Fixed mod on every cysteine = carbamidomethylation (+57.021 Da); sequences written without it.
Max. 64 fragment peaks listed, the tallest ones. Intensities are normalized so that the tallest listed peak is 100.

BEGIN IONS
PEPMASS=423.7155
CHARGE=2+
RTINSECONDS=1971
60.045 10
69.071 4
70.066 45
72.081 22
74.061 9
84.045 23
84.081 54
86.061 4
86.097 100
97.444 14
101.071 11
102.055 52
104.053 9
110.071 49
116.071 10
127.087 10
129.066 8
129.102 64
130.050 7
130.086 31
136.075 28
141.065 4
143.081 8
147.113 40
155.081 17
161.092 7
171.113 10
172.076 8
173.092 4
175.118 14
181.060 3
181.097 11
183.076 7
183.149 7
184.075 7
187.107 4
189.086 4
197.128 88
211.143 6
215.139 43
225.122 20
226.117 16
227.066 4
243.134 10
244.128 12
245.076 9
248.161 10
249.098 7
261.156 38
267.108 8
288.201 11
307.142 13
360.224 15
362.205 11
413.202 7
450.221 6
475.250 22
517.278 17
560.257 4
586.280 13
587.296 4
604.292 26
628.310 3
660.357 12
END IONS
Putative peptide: ELEDVNK (confidence 0.99)
Mods: none
Chemical formula: C35H59N9O15
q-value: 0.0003
Source protein: 3',5'-cyclic-AMP phosphodiesterase 4D (Pde4d, Q01063)
Position in protein: 336-342
Taxon: Mus musculus
Order not fixed by the main ion series: E1-L2
Matched peaks: 147.113: y1, 261.156: y2, 360.224: y3, 475.250: y4, 604.292: y5, 243.134: b2, 129.102: y1-H2O, 130.086: y1-NH3, 244.128: y2-NH3, 225.122: b2-H2O, 102.055: a1, 215.139: a2, 72.081: Imm-V, 84.045: Imm-E-H2O, 84.081: Imm-K-NH3, 86.097: Imm-L/I

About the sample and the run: The origin of the sample is Mus musculus. Conditions of this sample: material: whole brain lysate immunoprecipitate; treatment: anti-Gαo IP, GDP; dose: 100 µM nucleotide; extract: gel plug in-gel tryptic digest. Digested with trypsin. Spectra from Q Exactive Plus, fragmentation method HCD.